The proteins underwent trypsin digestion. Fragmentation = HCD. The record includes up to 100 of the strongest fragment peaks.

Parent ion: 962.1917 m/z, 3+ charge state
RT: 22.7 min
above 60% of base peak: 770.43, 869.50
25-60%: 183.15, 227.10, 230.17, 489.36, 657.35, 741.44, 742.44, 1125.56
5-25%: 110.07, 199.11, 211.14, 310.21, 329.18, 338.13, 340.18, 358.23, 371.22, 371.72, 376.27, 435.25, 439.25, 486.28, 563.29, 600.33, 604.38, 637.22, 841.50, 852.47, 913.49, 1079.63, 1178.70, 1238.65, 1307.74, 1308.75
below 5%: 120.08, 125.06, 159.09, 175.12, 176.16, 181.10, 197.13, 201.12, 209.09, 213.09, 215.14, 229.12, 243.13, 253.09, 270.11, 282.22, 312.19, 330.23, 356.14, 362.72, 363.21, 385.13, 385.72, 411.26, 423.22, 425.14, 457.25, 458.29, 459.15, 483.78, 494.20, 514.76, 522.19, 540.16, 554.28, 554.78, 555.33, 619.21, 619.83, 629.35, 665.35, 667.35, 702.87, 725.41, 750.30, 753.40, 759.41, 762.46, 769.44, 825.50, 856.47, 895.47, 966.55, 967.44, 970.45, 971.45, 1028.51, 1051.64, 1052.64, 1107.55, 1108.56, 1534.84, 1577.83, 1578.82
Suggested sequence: [TMT6plex]-QQNGIVPIVEPEILPDGDHDLK[TMT6plex] 99%
Chemical formula: C123[13C]8H212N30[15N]2O40
Calculated mass: 2883.5748 Da
Explained intensity: 89%
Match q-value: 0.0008
Observed mass: 2883.553 Da
Termini: one end was not made by the enzyme
Residues whose order the peaks leave open: P11-I13
Peak identities: immonium H (110.07) | int PI-CO (183.15) | int VP (197.13) | int EP-CO (199.11) | int VE-CO (201.12) | int EP-H2O (209.09) | int PI (211.14) | int PD (213.09) | int EI-CO (215.14) | int EP (227.10) | int VE (229.12) | whole tag (230.17) | int EI (243.13) | int DH (253.09) | int PDG (270.11) | int IVP (310.21) | a1 (330.23) | int EPE-H2O (338.13) | int PEI (340.18) | int EPE (356.14) | b1 (358.23) | y4++ (371.22) | y1 (376.27) | int PDGD (385.13) | int DGDH (425.14) | int PIVE (439.25) | y6++ (457.25) | a2 (458.29) | b2 (486.28) | y2 (489.36) | y7++ (514.76) | int PDGDH (522.19) | y8-H2O++ (554.28) | y8-H2O++ isotope (554.78) | y8++ (563.29) | b3 (600.33) | y3 (604.38) | y9++ (619.83) | a4 (629.35) | int PDGDHD (637.22) | b4 (657.35) | int PIVEPE (665.35) | y4 (741.44) | a5 (742.44) | b5-NH3 (753.40) | b5 (770.43) | a6 (841.50) | b6-NH3 (852.47) | y5 (856.47) | b6 (869.50) | y6-H2O (895.47) | y6 (913.49) | b7 (966.55) | y7 (1028.51) | a8 (1051.64) | a8 isotope (1052.64) | b8 (1079.63) | y8-H2O (1107.55) | y8-H2O isotope (1108.56) | y8 (1125.56) | b9 (1178.70) | y9 (1238.65) | b10 (1307.74) | b10 isotope (1308.75) | y12 (1577.83) | y12 isotope (1578.82)